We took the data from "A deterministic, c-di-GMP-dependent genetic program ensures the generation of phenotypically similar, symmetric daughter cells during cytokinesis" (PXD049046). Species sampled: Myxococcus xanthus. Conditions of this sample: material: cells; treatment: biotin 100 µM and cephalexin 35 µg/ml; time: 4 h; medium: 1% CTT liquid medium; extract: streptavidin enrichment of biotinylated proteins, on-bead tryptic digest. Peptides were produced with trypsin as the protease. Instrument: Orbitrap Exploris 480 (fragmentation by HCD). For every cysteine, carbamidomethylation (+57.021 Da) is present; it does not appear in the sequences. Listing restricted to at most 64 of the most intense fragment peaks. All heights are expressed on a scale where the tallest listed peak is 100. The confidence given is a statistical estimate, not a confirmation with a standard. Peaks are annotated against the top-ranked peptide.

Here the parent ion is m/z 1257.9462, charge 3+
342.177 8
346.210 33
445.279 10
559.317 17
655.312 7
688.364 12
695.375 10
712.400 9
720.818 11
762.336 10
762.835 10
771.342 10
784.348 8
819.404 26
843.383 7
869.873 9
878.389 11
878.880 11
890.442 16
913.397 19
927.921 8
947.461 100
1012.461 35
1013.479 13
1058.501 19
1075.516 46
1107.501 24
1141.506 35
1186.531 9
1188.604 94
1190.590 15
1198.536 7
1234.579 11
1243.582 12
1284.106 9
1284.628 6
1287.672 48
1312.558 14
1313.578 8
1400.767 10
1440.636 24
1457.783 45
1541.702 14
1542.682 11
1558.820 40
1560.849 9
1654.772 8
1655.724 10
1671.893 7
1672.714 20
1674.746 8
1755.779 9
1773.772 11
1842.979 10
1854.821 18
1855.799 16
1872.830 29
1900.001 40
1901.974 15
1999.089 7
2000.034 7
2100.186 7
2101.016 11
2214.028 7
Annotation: y(10) at 947.461 | y(12) at 1188.604 | y(13) at 1287.672 | y(11) at 1075.516 | y(15) at 1457.783 | y(16) at 1558.820 | y(20) at 1900.001 | b(9) at 1012.461 | b(10) at 1141.506 | y(4) at 346.210 | b(17) at 1872.830 | y(8) at 819.404 | b(13) at 1440.636 | b(21)^2 at 1107.501 | b(15) at 1672.714 | b(8) at 913.397 | y(11)-NH3 at 1058.501 | b(17)-H2O at 1854.821 | y(6) at 559.317 | y(9) at 890.442 | b(17)-NH3 at 1855.799 | b(12) at 1312.558 | b(14) at 1541.702 | y(7) at 688.364 | b(16)-H2O^2 at 878.389 | b(13)^2 at 720.818 | b(16)-NH3^2 at 878.880 | b(16) at 1773.772 | b(24)-NH3^2 at 1234.579 | b(14)^2 at 771.342 | y(5) at 445.279 | b(14)-NH3^2 at 762.835 | y(19) at 1842.979 | b(14)-H2O^2 at 762.336 | y(14) at 1400.767 | b(16)-H2O at 1755.779 | b(25)-NH3^2 at 1284.106 | b(23)^2 at 1186.531 | b(7) at 784.348 | b(17)-H2O^2 at 927.921 | int. GGNL at 342.177 | y(17) at 1671.893 | b(11) at 1198.536 | b(6) at 655.312 | y(21) at 1999.089 | b(21) at 2214.028
Candidate sequences:
- TTLSHDEEVEGNQTMTVGGNLTGLVLQGAMENVGAAK (almost certain)
Calculated monoisotopic mass: 3770.8091 Da | Precursor error: +2.0 ppm | Intensity explained: 85% | Neutral mass: 3770.817 Da | Order taken from the database: T1-D6, G19-N20, G34-K37